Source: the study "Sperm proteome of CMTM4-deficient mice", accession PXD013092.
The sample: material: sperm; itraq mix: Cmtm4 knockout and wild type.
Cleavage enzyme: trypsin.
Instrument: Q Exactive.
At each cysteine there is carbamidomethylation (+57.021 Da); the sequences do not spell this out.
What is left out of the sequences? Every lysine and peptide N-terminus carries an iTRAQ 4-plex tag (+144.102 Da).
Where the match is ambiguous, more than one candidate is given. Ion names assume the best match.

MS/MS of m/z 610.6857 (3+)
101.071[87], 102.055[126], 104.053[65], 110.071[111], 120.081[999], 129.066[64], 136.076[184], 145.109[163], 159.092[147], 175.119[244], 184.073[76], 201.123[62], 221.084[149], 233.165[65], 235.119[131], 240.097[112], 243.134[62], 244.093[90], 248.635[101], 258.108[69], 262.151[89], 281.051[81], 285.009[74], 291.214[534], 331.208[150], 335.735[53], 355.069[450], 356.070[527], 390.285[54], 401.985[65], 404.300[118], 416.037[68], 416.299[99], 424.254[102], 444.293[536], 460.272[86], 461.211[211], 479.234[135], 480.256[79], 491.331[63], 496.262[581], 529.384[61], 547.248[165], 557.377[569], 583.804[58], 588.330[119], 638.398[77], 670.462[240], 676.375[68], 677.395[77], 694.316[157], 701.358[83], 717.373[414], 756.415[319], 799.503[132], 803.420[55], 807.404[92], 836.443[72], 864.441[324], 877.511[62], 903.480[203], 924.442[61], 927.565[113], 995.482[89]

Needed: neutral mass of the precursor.
(m/z − 1.00728) × 3 = 1829.035 Da.

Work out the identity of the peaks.
y(1) (175.119), y(2) (262.151), y(4) (496.262), y(4)(2+) (248.635), y(6) (756.415), y(7) (903.480), b(2) (331.208), b(3) (444.293), b(4) (557.377), b(5) (670.462), b(6) (799.503), b(7) (927.565), y(4)-NH3 (479.234), a(3) (416.299), a(4) (529.384), int(PH) (235.119), int(EQ-H2O) (240.097), int(LE) (243.134), int(EQ) (258.108), Q immonium (101.071), E immonium (102.055), H immonium (110.071), F immonium (120.081), cleaved tag (145.109)

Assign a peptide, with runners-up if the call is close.
SVLLLEQFFLPHSR (near certain)

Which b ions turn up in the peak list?
b2, b3, b4, b5, b6 and b7.

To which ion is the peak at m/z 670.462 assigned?
The peak at m/z 670.462 belongs to b(5), i.e. the first 5 residues (SVLLL), charge 1+.

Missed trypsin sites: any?
Zero.

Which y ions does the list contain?
y1, y2, y4, y6 and y7.